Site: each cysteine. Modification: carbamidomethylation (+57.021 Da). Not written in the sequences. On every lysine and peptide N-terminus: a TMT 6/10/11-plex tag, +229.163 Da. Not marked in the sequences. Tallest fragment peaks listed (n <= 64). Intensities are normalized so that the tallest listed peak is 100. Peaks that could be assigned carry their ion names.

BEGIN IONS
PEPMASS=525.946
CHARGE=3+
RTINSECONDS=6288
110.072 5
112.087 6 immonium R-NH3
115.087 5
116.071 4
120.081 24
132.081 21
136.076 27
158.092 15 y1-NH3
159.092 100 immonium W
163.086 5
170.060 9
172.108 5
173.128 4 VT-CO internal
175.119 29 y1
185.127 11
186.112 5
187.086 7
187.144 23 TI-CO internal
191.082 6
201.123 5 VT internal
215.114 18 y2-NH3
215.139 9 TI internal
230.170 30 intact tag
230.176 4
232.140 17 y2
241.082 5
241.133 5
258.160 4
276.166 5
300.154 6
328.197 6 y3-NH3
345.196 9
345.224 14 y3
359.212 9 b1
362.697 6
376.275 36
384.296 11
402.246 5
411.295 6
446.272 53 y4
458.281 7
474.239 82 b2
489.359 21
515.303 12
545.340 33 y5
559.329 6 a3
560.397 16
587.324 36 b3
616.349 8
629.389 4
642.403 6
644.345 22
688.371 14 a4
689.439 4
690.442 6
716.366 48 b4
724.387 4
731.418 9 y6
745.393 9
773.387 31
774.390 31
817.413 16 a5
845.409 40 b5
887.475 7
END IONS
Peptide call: EDLEEWVTIGR (prob. 0.99)
PTMs: only the fixed ones
Chemical formula: C67[13C]4H111N16[15N]O23
Monoisotopic mass: 1574.8143 Da
Cleavages seen: 10 of 10
Protein: Importin-4 (IPO4, Q8TEX9)
Order taken from the database: none

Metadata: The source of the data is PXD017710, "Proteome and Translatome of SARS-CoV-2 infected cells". The sample analysed here came from Homo sapiens. Conditions of this sample: run type: fraction series; material: cells; fraction: 2. Protease for the digest: trypsin. Data were collected with HCD fragmentation on Q Exactive HF.